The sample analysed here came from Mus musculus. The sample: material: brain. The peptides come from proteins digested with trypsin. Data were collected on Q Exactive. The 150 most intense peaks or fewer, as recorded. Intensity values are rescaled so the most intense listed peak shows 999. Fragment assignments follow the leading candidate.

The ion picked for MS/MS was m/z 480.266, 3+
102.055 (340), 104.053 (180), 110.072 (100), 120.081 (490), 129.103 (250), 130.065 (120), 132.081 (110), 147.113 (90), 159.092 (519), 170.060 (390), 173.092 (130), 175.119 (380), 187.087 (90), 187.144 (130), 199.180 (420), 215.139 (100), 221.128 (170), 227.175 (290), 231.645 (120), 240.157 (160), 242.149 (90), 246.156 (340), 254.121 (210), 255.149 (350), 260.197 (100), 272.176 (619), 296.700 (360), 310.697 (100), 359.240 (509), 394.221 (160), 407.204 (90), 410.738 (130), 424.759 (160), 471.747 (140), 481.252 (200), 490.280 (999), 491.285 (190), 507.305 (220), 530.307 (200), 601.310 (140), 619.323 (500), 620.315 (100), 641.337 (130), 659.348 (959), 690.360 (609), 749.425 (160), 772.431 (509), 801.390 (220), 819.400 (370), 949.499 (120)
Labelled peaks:
* 175.12 = y_1 +R
* 246.16 = y_2 +A
* 359.24 = y_3 +L
* 490.28 = y_4 +M
* 619.32 = y_5 +E
* 690.36 = y_6 +A
* 819.40 = y_7 +E
* 394.22 = b_3 +KHQ
* 507.31 = b_4 +L
* 310.70 = b_5(2+) +L
* 749.43 = b_6 +E
* 410.74 = b_7(2+) +A
* 601.31 = y_5-H2O
* 801.39 = y_7-H2O
* 102.06 = immonium E
* 104.05 = immonium M
* 110.07 = immonium H
* 491.29 = y_4 iso1
Suggested sequence: KHQLLEAEMLAR
Certainty: 0.99
Formula: C62H107N19O18S
Theoretical neutral mass: 1437.7762 Da
Intensity explained: 42%
Cleavages seen: 9 of 11
Protein match: Spectrin alpha chain, erythrocytic 1 (Spta1, P08032)
Residues the ladder does not order: K1-Q3